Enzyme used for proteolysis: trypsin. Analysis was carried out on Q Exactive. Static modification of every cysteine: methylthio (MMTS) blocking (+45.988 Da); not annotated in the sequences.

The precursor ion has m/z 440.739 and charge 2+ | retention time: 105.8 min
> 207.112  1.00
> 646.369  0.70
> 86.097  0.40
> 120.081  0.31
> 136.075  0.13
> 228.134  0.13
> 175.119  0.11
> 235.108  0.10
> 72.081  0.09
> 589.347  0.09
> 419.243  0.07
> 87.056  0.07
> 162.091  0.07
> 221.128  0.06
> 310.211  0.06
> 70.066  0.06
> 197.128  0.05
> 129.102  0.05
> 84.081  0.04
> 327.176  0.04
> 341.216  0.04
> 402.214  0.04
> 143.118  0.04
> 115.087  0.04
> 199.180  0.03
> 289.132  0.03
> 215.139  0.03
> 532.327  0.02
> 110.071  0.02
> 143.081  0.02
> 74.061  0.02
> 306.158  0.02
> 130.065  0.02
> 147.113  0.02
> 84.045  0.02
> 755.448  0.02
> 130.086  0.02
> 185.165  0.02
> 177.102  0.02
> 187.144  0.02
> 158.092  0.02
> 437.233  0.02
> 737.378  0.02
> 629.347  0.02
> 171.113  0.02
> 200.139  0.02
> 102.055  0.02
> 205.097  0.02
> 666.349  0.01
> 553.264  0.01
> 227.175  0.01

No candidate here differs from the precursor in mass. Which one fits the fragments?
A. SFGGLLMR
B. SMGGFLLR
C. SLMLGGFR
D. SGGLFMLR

The answer is A.

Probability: 0.99
Identified fragments: 175.119 -> y1, 306.158 -> y2, 419.243 -> y3, 532.327 -> y4, 589.347 -> y5, 646.369 -> y6, 235.108 -> b2, 158.092 -> y1-NH3, 289.132 -> y2-NH3, 402.214 -> y3-NH3, 629.347 -> y6-NH3, 207.112 -> a2, 143.118 -> internal-GL-CO, 171.113 -> internal-GL, 177.102 -> internal-FG-CO, 199.180 -> internal-LL-CO, 205.097 -> internal-FG, 227.175 -> internal-LL, 228.134 -> internal-GGL, 341.216 -> internal-GGLL, 86.097 -> immonium L/I, 120.081 -> immonium F